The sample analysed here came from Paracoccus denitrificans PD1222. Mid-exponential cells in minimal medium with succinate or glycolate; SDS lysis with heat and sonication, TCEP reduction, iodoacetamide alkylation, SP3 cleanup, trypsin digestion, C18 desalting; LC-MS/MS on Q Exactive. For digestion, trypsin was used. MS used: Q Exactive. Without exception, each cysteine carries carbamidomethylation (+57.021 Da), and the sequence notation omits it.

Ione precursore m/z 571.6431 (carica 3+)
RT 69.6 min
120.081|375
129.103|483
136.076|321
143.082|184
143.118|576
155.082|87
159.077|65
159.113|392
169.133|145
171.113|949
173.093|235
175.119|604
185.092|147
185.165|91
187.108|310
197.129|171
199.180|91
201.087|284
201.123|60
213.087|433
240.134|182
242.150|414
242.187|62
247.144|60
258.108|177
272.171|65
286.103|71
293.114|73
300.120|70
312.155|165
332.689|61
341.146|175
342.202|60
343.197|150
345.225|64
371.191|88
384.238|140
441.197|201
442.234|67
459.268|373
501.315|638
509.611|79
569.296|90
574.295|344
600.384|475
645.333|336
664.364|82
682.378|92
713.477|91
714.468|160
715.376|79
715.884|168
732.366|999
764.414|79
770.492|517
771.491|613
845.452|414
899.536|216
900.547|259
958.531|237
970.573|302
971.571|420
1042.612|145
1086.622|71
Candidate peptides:
1. VSPDVEKLISADGNIR - 0.99
PTMs: none
Elemental formula: C73H125N21O26
Calculated mass: 1711.9105 Da
Precursor mass error: -1.7 ppm
Matched intensity: 31%
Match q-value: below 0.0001
Measured neutral mass: 1711.907 Da
Residues whose order the peaks leave open: V1-S2, P3-E6, G13-I15
Explained peaks: 175.119 y1, 459.268 y4, 574.295 y5, 645.333 y6, 732.366 y7, 845.452 y8, 958.531 y9, 1086.622 y10, 509.611 y14^3, 187.108 b2, 384.238 y3-H2O, 159.113 a2, 300.120 SPD internal, 312.155 PDV internal, 441.197 PDVE internal, 569.296 PDVEK internal, 682.378 PDVEKL internal
Likely co-fragmented peptide: VAAEGLVGVAVR, charge 2, m/z 570.84; its peaks: 171.113 b2, 242.150 b3, 345.225 y3, 371.191 b4, 501.315 y5, 600.384 y6, 770.492 y8, 899.536 y9, 970.573 y10